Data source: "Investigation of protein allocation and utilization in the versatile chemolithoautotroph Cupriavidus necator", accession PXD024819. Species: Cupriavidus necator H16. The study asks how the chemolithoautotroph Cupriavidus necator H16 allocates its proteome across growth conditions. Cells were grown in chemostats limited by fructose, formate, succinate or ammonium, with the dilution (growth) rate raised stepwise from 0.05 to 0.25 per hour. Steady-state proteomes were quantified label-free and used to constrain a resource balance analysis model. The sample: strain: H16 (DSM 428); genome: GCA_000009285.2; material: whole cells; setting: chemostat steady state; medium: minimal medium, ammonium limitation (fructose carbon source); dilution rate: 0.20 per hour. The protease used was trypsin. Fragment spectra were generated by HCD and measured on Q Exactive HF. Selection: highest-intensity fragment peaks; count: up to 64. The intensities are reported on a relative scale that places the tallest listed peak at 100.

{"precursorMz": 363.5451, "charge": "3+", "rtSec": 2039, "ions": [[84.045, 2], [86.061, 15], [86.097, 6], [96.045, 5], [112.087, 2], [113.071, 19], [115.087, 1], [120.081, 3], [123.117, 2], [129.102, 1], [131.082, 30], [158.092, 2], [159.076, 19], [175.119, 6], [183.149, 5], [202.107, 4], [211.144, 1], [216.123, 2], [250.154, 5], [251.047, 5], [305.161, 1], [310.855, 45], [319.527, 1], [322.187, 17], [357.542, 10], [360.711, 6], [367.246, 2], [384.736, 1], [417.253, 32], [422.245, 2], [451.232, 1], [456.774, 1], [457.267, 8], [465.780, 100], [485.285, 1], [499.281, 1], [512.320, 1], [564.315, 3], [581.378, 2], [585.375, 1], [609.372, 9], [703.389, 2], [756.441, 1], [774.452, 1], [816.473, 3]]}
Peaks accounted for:
175.12 y1 +R
322.19 y2 +F
451.23 y3 +E
564.32 y4 +I
360.71 y5²⁺ +R
417.25 y6²⁺ +L
465.78 y7²⁺ +P
310.86 y7³⁺
159.08 b2 +GT
158.09 y1-NH3
305.16 y2-NH3
703.39 y5-NH3
816.47 y6-NH3
456.77 y7-H2O²⁺
457.27 y7-NH3²⁺
131.08 a2
357.54 p-H2O³⁺
183.15 internal PL-CO
211.14 internal PL
367.25 internal PLR
512.32 internal LRIE
609.37 internal PLRIE
756.44 internal PLRIEF
84.05 E-H2O immonium
86.10 L/I immonium
112.09 R-NH3 immonium
120.08 F immonium
Suggested sequence: GTPLRIEFR 0.99
Modified residues: none
Chemical formula: C49H81N15O13
Calculated monoisotopic mass: 1087.6138 Da
Error: -0.3 ppm
Share of listed intensity explained: 82%
Source protein: GTPase Der (der, Q0K966)
Precursor neutral mass: 1087.613 Da
Residues the ladder does not order: G1-T2